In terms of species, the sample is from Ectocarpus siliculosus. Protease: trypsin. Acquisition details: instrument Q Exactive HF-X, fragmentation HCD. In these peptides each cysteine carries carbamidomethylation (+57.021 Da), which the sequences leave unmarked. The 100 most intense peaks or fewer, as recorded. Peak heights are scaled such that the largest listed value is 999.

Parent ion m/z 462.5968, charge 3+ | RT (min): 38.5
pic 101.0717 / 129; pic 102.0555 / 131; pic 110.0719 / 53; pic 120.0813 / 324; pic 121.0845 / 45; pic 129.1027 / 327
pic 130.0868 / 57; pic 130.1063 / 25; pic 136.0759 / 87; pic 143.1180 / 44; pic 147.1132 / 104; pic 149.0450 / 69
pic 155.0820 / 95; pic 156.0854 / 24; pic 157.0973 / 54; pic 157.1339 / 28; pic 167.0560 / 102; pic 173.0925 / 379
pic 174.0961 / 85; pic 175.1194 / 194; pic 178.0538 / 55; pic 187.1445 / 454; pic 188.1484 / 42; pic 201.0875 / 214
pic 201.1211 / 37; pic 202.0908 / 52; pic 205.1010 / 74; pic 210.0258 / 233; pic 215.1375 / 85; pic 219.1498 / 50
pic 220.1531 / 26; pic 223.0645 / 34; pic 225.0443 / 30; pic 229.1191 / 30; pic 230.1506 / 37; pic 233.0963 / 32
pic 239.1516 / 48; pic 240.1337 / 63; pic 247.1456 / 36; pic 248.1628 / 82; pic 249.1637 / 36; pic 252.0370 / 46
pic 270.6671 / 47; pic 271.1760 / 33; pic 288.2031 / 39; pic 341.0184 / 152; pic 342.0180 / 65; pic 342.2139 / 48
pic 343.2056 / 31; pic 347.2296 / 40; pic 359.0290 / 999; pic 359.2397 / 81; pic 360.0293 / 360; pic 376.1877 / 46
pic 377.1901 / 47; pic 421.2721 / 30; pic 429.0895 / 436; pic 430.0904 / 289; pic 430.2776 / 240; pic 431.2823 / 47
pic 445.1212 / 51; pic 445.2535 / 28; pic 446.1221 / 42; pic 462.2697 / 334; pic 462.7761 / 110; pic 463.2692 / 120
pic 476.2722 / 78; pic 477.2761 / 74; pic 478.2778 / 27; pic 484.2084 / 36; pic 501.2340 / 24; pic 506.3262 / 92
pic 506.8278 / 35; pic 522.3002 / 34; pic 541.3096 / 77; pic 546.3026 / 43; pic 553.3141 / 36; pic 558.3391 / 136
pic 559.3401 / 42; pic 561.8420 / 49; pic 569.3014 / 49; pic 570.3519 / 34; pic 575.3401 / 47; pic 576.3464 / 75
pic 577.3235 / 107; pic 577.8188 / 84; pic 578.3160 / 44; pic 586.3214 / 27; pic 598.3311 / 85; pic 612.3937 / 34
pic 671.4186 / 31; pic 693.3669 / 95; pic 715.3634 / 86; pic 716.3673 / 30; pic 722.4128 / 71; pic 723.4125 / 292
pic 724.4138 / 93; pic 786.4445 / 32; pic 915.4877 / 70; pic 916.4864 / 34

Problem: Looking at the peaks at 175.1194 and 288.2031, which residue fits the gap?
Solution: The residue matching the gap of 113.0837 is leucine or isoleucine (L/I), residue mass 113.0841.

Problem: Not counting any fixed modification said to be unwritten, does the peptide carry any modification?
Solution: No modifications to list.

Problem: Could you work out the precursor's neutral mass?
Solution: M = (m/z − 1.00728) × 3 = 1384.769 Da.

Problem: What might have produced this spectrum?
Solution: TLQKEDIQAAIR
Est. probability: 99%

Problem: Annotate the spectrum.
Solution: 175.1194 y(1) | 288.2031 y(2) | 359.2397 y(3) | 430.2776 y(4) | 558.3391 y(5) | 671.4186 y(6) | 786.4445 y(7) | 915.4877 y(8) | 522.3002 y(9)++ | 586.3214 y(10)++ | 215.1375 b(2) | 715.3634 b(6) | 271.1760 y(2)-NH3 | 342.2139 y(3)-NH3 | 541.3096 y(5)-NH3 | 577.3235 y(10)-H2O++ | 187.1445 a(2) | 501.2340 internal QKED | 101.0717 imm(Q) | 102.0555 imm(E) | 188.1484 a(2) 13C | 431.2823 y(4) 13C | 559.3401 y(5) 13C | 716.3673 b(6) 13C | 916.4864 y(8) 13C

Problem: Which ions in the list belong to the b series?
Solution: b2 and b6.

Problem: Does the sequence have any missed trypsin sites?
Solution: 1 (after K4).

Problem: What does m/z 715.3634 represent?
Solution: The peak at m/z 715.3634 is the ion b(6), which here means the first 6 residues (TLQKED), charge 1+.

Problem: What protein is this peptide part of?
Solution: Transcription factor CBF/NF-Y/archaeal histone domain-containing protein (Esi_0349_0024, D7FYP7), residues 107 to 118; the same sequence is also encoded elsewhere (other genes: 1).